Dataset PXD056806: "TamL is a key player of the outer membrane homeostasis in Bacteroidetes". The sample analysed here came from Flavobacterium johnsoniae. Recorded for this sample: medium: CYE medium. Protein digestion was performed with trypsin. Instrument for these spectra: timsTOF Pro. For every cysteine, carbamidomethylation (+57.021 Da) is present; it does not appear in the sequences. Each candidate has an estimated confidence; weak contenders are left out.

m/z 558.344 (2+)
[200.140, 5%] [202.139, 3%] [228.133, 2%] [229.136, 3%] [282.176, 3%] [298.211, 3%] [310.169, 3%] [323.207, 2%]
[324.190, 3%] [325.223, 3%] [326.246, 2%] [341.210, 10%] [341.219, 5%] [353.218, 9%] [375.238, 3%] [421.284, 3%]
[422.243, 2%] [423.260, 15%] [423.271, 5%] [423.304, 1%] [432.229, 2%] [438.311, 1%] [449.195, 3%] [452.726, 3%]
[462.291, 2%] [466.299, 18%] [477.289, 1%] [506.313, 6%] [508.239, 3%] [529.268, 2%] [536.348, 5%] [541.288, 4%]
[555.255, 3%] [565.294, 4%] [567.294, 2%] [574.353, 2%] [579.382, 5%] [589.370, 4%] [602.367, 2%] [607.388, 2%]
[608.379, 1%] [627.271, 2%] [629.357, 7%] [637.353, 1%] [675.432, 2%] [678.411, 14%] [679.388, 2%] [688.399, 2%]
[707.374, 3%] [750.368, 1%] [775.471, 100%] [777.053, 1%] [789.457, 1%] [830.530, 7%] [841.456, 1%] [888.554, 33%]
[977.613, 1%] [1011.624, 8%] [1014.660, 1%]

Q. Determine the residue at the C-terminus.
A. K, that is, lysine.

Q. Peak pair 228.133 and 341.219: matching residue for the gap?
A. Observed difference: 113.086. Matching residue: leucine or isoleucine (L/I). Residue mass: 113.084.

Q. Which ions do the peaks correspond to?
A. a2 = 200.140, b2 = 228.133, int AIL = 298.211, b3-H2O = 323.207, b3-NH3 = 324.190, b3 = 341.219, int LPAA = 353.218, y3 = 423.260, int PAAIL = 466.299, y4 = 536.348, y5 = 607.388, b7-H2O = 675.432, y6 = 678.411, y7 = 775.471, y8 = 888.554

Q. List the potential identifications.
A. NILPAAILYK (very high)

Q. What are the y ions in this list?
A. y3, y4, y5, y6, y7 and y8.

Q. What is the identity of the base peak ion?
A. m/z 775.471, ion y7, the last 7 residues (PAAILYK), charge 1+.